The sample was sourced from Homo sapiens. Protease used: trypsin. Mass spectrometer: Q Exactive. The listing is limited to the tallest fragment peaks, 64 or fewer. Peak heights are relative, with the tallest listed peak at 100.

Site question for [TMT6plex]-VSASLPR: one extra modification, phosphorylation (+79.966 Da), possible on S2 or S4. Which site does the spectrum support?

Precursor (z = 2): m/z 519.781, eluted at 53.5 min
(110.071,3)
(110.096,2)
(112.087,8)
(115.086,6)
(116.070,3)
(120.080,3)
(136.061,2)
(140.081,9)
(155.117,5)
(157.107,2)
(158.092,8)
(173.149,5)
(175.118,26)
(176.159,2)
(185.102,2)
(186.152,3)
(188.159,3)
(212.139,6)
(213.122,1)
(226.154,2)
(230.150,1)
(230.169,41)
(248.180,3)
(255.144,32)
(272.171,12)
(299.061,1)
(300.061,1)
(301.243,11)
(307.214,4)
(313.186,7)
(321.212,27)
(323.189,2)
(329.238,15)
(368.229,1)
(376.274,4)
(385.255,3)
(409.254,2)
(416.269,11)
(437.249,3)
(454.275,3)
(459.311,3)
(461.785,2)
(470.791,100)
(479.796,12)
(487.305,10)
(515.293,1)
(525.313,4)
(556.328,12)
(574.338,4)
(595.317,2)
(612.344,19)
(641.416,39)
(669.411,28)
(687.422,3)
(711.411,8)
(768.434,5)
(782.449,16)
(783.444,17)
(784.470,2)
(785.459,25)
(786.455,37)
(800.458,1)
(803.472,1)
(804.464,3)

The modification must be on S4, not on S2, to fit b2 at 416.269 and b3 at 487.305. Position of the modification: S4. Written out: [TMT6plex]-VSAS[Phospho]LPR.

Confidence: confident
Matched peaks:
175.118	y1
272.171	y2
385.255	y3
329.238	b1
416.269	b2
487.305	b3
157.107	y1-H2O
158.092	y1-NH3
255.144	y2-NH3
368.229	y3-NH3
454.275	y4-H3PO4
525.313	y5-H3PO4
612.344	y6-H3PO4
556.328	b4-H3PO4
669.411	b5-H3PO4
301.243	a1
459.311	a3
470.791	p-H3PO4²⁺
112.087	immonium R-NH3
230.169	intact tag